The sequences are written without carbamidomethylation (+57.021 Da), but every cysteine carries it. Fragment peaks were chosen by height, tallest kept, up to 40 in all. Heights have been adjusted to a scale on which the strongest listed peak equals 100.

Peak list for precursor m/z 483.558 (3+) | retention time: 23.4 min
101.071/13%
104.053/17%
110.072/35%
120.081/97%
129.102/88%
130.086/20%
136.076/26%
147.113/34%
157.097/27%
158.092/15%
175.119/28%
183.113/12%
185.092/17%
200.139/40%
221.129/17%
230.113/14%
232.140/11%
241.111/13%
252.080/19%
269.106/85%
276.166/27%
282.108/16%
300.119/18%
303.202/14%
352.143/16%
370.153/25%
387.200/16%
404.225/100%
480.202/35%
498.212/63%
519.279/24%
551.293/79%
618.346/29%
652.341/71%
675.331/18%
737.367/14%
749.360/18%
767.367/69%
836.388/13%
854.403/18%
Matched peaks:
175.119 → y1 +R
276.166 → y2 +T
404.225 → y3 +Q
551.293 → y4 +F
652.341 → y5 +T
767.367 → y6 +D
854.403 → y7 +S
269.106 → b2 +MH
370.153 → b3 +T
498.212 → b4 +Q
158.092 → y1-NH3
387.200 → y3-NH3
749.360 → y6-H2O
836.388 → y7-H2O
352.143 → b3-H2O
480.202 → b4-H2O
241.111 → a2
157.097 → int(PS-CO)
185.092 → int(PS)
230.113 → int(TQ)
282.108 → int(PSD-H2O)
300.119 → int(PSD)
101.071 → immonium Q
104.053 → immonium M
110.072 → immonium H
120.081 → immonium F
What it could be: {"MHTQPSDTFQTR": "very strong, 99%"}
Modifications: none
Share of listed intensity explained: 72%
Order not shown by the fragments: M1-H2

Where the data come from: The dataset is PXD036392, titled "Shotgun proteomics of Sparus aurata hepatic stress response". The material is from Sparus aurata. The digest was prepared with trypsin. Acquired on Q Exactive.